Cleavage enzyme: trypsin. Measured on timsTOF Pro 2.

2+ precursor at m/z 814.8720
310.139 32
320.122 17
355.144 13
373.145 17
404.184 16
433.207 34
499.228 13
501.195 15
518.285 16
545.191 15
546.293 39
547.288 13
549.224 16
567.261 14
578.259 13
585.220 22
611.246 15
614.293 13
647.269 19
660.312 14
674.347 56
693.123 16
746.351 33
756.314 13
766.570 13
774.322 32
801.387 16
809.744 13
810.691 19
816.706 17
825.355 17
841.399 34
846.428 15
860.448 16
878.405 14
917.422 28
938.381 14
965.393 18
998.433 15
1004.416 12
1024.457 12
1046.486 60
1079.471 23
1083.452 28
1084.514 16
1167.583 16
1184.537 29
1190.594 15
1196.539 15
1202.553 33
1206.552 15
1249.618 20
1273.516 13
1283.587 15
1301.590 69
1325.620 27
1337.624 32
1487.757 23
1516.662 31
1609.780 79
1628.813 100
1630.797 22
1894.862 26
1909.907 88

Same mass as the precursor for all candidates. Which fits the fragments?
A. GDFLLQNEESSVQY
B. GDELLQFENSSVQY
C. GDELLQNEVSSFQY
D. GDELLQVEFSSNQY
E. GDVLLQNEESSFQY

Choice A, GDFLLQNEESSVQY. The counts of b and y ions that match are 9 for A, 2 for B, 1 for C, 1 for D and 1 for E.

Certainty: confident, 99%
Assigned peaks:
1301.59	b12-H2O
1046.49	b9
674.35	b6
546.29	b5
433.21	b4
310.14	y2
917.42	b8
1083.45	y9
320.12	b3
1196.54	y10
501.20	int(QNEE)
938.38	y8-NH3